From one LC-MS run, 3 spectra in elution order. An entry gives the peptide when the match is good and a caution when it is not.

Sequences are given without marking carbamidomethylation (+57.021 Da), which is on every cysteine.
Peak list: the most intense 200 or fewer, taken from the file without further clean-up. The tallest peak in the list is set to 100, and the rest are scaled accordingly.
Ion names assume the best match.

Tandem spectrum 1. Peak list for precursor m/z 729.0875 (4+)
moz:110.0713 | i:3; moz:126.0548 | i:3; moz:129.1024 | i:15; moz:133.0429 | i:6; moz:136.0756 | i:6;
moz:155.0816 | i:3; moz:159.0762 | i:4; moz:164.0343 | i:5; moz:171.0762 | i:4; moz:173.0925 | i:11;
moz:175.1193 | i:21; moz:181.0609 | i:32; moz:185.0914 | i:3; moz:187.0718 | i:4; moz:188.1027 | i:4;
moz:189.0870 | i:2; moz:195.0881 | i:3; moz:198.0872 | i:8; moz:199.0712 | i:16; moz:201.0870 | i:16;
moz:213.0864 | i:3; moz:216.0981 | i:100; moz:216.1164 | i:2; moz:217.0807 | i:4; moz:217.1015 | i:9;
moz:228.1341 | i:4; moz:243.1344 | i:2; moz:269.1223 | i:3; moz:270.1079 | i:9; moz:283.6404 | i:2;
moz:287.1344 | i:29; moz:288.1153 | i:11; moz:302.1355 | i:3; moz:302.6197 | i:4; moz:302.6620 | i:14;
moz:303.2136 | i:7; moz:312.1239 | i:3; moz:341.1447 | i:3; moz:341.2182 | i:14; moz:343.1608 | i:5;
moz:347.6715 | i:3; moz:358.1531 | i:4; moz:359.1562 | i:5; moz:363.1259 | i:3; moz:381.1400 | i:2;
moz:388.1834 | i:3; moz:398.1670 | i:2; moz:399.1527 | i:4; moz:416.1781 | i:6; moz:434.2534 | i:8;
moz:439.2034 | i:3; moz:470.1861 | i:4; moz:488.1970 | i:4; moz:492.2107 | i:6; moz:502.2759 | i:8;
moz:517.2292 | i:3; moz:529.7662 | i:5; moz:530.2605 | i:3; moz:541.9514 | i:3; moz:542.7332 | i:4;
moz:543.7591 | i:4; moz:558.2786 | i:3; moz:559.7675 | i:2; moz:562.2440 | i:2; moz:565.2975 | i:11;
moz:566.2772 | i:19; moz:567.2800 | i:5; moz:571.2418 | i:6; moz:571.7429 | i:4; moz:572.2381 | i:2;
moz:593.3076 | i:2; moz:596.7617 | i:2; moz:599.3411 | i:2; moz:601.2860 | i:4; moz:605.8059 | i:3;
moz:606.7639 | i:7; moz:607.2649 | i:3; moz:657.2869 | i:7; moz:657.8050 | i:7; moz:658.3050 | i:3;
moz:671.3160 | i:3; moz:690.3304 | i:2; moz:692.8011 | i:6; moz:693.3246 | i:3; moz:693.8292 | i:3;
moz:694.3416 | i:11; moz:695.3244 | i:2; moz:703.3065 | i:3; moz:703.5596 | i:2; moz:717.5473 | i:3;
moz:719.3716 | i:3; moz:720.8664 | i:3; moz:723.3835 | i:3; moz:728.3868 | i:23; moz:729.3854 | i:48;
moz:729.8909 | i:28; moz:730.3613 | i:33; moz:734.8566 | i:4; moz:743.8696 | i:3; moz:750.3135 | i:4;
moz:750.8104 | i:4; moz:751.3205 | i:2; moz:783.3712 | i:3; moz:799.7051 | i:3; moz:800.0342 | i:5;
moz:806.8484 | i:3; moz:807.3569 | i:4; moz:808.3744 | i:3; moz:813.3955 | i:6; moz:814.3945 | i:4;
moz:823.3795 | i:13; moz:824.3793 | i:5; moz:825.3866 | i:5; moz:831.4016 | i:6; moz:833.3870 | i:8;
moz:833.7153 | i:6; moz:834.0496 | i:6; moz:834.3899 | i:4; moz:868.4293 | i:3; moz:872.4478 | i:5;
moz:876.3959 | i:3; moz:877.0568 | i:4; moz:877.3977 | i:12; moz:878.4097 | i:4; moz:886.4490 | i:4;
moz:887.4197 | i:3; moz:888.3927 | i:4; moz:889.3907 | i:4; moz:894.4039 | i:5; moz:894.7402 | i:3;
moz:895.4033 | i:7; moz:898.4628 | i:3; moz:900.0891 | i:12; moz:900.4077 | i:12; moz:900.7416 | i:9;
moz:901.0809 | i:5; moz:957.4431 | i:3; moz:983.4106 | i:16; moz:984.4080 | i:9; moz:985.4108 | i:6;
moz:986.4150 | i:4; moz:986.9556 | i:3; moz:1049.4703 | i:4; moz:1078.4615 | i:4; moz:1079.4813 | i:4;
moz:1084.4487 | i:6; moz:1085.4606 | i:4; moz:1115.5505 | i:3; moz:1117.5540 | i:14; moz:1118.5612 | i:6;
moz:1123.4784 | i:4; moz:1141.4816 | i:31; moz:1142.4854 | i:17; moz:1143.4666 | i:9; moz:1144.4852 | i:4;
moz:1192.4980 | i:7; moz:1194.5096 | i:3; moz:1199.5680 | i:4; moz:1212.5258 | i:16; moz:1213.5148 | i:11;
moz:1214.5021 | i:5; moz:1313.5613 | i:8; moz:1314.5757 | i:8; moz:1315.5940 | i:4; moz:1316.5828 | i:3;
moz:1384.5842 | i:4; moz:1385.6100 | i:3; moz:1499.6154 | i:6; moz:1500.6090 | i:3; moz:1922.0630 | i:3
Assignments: 175.1193 y1, 303.2136 y2, 434.2534 y3, 565.2975 y4, 694.3416 y5, 347.6715 y5++, 823.3795 y6, 983.4106 y7, 492.2107 y7++, 1084.4487 y8, 542.7332 y8++, 1141.4816 y9, 571.2418 y9++, 1212.5258 y10, 606.7639 y10++, 1313.5613 y11, 657.2869 y11++, 1384.5842 y12, 692.8011 y12++, 1499.6154 y13, 750.3135 y13++, 806.8484 y14++, 888.3927 y15++, 1049.4703 y18++, 799.7051 y21+++, 833.3870 y22+++, 876.3959 y23+++, 900.0891 y24+++, 216.0981 b2, 287.1344 b3, 416.1781 b4, 517.2292 b5, 1123.4784 y9-H2O, 562.2440 y9-H2O++, 1194.5096 y10-H2O, 198.0872 b2-H2O, 199.0712 b2-NH3, 269.1223 b3-H2O, 270.1079 b3-NH3, 398.1670 b4-H2O, 399.1527 b4-NH3, 957.4431 b19-NH3++, 188.1027 a2, 388.1834 a4, 155.0816 int. AT-H2O, 159.0762 int. TG, 173.0925 int. AT, 187.0718 int. GE, 195.0881 int. GH, 201.0870 int. AE, 243.1344 int. EI, 302.1355 int. AET, 358.1531 int. GHY, 359.1562 int. AETG, 110.0713 imm. H, 133.0429 imm. C(cam), 136.0756 imm. Y, 217.1015 b2 13C, 571.7429 y9++ 13C, 607.2649 y10++ 13C, 750.8104 y13++ 13C, 800.0342 y21+++ 13C, 807.3569 y14++ 13C, 824.3793 y6 13C, 825.3866 y6 13C2, 833.7153 y22+++ 13C, 834.0496 y22+++ 13C2, 834.3899 y22+++ 13C3, 984.4080 y7 13C, 985.4108 y7 13C2, 986.4150 y7 13C3, 1085.4606 y8 13C, 1142.4854 y9 13C, 1314.5757 y11 13C, 1500.6090 y13 13C
Possible peptides:
* SQAETGEIKGHYLN(+0.98)ATAGTCEEMMKR (98%)
Precursor mass error: +3.6 ppm
Share of listed intensity explained: 51%

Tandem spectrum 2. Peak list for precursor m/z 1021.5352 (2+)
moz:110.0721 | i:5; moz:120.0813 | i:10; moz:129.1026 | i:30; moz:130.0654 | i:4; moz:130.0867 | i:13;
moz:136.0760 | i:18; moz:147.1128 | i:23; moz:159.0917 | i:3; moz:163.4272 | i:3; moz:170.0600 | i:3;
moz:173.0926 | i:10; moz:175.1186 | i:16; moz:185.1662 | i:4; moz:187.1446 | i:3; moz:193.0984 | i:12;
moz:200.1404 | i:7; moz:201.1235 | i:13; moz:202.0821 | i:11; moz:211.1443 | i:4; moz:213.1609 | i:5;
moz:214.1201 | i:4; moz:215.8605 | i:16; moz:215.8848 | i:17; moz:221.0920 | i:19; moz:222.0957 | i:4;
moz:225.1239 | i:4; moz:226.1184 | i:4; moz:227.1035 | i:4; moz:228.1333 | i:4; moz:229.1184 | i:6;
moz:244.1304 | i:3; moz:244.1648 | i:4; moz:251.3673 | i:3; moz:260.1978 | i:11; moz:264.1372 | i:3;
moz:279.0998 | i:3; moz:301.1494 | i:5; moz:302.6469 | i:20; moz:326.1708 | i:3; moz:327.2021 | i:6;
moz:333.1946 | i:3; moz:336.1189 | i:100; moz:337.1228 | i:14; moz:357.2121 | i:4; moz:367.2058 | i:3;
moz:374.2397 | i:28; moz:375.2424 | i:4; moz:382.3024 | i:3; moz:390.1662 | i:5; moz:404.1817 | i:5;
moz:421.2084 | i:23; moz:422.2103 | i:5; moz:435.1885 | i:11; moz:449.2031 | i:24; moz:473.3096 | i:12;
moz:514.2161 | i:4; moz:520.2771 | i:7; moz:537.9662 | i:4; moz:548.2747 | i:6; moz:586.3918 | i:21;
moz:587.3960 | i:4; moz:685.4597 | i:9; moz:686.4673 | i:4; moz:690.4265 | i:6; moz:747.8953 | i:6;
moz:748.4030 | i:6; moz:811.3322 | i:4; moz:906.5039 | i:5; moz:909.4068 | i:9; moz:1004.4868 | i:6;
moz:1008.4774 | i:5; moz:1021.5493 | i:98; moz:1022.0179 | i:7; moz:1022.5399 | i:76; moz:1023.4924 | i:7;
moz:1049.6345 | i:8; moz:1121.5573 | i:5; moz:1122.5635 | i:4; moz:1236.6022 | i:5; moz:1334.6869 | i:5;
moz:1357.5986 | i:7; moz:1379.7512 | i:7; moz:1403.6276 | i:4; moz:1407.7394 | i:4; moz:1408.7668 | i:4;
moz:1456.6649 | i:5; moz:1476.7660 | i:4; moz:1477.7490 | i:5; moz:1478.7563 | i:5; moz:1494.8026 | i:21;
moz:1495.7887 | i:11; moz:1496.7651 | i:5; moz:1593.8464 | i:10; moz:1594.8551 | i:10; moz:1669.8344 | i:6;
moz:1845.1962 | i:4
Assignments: 147.1128 y1, 260.1978 y2, 374.2397 y3, 473.3096 y4, 586.3918 y5, 685.4597 y6, 1049.6345 y9, 1379.7512 y13, 1494.8026 y14, 747.8953 y14++, 1593.8464 y15, 221.0920 b2, 336.1189 b3, 449.2031 b4, 548.2747 b5, 1357.5986 b13, 1456.6649 b14, 129.1026 y1-H2O, 130.0867 y1-NH3, 357.2121 y3-NH3, 1476.7660 y14-H2O, 1477.7490 y14-NH3, 193.0984 a2, 421.2084 a4, 520.2771 a5, 185.1662 int. IV-CO, 200.1404 int. NL-CO, 201.1235 int. DI-CO, 213.1609 int. IV, 214.1201 int. VN, 228.1333 int. NL, 229.1184 int. DI, 279.0998 int. YD, 327.2021 int. LVN, 110.0721 imm. H, 136.0760 imm. Y, 222.0957 b2 13C, 337.1228 b3 13C, 375.2424 y3 13C, 422.2103 a4 13C, 587.3960 y5 13C, 686.4673 y6 13C, 748.4030 y14++ 13C, 1478.7563 y14-NH3 13C, 1594.8551 y15 13C
Possible peptides:
* GYDIVS(+27.99)GGTDNHLVLVNLK (65%)
* GYDIVSGGT(+27.99)DNHLVLVNLK (25%)
Too few site-determining ions to place the modification firmly.

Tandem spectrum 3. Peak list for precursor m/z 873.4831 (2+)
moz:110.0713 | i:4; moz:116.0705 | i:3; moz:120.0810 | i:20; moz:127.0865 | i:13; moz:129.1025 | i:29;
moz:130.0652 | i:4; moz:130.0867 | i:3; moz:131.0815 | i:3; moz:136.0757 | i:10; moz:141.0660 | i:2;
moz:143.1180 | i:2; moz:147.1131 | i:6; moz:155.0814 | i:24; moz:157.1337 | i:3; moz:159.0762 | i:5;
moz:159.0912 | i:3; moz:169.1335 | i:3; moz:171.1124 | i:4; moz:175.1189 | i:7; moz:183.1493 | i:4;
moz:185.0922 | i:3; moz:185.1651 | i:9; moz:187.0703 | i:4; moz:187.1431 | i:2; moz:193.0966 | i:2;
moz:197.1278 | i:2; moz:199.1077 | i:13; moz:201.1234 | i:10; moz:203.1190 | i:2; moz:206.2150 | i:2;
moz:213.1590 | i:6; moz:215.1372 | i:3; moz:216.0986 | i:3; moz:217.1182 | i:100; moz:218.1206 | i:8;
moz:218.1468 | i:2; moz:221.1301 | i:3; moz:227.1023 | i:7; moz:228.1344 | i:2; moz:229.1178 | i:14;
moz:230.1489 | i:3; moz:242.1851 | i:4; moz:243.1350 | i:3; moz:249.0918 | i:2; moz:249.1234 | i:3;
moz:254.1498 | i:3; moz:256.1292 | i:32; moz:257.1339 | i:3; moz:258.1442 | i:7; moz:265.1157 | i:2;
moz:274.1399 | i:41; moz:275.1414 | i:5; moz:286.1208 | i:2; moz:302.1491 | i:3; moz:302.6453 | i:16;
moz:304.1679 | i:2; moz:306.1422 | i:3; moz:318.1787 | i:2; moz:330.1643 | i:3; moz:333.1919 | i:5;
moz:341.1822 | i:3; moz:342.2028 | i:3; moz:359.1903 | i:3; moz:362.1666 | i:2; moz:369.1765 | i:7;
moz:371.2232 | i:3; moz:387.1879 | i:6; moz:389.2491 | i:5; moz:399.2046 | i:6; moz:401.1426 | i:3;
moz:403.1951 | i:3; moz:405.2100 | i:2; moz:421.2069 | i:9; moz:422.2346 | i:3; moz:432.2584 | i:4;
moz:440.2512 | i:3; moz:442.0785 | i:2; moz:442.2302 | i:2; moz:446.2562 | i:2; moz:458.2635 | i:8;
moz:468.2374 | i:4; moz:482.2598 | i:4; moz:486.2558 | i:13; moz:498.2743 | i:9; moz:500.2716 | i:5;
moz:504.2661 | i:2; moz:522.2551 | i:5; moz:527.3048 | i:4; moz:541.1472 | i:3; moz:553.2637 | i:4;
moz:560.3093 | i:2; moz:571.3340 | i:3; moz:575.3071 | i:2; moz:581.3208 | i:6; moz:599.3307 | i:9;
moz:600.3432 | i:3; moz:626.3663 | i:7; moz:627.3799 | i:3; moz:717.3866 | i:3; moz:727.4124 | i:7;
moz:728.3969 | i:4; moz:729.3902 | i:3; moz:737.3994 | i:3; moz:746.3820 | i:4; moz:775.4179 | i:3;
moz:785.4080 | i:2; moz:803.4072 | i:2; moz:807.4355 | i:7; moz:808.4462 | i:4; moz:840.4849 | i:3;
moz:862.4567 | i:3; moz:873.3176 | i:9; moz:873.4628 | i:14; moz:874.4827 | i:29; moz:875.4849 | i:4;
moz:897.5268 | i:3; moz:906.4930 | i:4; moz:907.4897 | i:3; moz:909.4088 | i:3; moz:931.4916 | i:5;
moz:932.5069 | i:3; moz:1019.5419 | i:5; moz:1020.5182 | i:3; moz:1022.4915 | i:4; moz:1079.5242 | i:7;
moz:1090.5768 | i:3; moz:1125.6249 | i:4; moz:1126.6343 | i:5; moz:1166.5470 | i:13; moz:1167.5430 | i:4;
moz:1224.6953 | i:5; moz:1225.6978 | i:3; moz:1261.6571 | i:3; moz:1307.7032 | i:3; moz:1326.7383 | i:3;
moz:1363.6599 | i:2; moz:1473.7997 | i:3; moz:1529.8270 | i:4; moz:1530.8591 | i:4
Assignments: 217.1182 y2, 274.1399 y3, 421.2069 y4, 522.2551 y5, 229.1178 b2, 330.1643 b3, 387.1879 b4, 486.2558 b5, 599.3307 b6, 1125.6249 b11, 1224.6953 b12, 1529.8270 b15, 199.1077 y2-H2O, 256.1292 y3-H2O, 403.1951 y4-H2O, 369.1765 b4-H2O, 468.2374 b5-H2O, 581.3208 b6-H2O, 432.2584 b9-H2O++, 498.2743 b10-NH3++, 728.3969 b14-NH3++, 201.1234 a2, 359.1903 a4, 458.2635 a5, 127.0865 int. PG-CO, 131.0815 int. TG-CO, 141.0660 int. TG-H2O, 155.0814 int. PG, 159.0762 int. TG, 185.1651 int. VI-CO, 213.1590 int. VI, 221.1301 int. TF-CO, 242.1851 int. IK, 249.1234 int. TF, 258.1442 int. TGV, 286.1208 int. PGM, 302.1491 int. FGP, 306.1422 int. TFG, 399.2046 int. PGMI, 405.2100 int. VTFG, 120.0810 imm. F, 218.1206 y2 13C, 257.1339 y3-H2O 13C, 275.1414 y3 13C, 1126.6343 b11 13C, 1225.6978 b12 13C
Possible peptides:
* VETGVIKPGMIVTFGPT (99%)
Precursor mass error: +4.8 ppm
Share of listed intensity explained: 53%
Termini: one end was not made by the enzyme

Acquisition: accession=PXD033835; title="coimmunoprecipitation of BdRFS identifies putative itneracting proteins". organism=Brachypodium distachyon. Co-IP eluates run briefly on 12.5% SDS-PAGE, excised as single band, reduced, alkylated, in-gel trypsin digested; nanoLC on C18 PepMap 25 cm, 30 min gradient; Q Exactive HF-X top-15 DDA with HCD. The sample: material: leaf; health: healthy; extract: co-immunoprecipitation eluate, in-gel trypsin digest. Protein cleavage by trypsin. Acquired with HCD fragmentation.